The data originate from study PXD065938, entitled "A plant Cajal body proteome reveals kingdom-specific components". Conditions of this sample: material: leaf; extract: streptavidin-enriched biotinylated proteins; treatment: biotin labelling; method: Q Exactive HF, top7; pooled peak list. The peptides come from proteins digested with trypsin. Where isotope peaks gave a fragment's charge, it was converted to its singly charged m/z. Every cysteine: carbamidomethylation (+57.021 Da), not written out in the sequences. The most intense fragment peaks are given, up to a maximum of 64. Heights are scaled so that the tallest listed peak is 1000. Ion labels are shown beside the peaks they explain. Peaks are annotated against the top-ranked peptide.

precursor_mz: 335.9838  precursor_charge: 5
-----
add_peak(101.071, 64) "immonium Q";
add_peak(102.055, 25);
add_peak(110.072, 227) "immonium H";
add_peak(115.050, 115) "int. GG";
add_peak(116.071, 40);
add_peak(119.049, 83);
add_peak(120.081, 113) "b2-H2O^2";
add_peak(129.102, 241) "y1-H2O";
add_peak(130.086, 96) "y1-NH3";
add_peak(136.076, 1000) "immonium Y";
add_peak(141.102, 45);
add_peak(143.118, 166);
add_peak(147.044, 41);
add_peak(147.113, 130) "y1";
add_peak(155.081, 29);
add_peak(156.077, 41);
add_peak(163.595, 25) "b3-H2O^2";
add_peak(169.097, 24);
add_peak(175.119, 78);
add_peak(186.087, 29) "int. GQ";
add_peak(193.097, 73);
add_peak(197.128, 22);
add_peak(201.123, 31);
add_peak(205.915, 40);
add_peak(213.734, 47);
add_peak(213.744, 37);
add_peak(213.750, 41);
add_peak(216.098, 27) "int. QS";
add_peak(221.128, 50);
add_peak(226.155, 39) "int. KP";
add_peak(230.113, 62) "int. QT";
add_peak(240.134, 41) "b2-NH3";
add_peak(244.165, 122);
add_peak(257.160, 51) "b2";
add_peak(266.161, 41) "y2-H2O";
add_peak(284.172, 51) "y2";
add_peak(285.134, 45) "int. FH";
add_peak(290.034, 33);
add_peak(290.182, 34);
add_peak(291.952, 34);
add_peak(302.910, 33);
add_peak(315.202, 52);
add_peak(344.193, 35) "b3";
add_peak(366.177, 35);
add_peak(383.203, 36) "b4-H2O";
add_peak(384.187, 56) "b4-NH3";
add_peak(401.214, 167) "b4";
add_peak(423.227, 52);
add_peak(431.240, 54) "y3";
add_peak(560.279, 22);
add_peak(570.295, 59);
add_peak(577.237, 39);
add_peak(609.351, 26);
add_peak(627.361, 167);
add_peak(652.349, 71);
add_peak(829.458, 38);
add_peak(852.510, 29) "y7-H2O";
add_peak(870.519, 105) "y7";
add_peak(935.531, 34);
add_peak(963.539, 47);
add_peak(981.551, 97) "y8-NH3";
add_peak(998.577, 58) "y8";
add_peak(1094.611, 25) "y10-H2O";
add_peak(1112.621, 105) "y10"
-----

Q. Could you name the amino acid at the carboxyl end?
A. Lysine [K].

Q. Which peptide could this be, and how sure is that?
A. KQSGYGGQTKPIFHK - 0.99

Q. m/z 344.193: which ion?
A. The annotation at m/z 344.193 is b3, which stands for the first 3 residues (KQS), charge 1+.

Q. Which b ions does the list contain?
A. b2, b3 and b4.

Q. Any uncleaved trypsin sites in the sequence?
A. 1 in total, after K1.

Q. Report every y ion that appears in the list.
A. y1, y2, y3, y7, y8 and y10.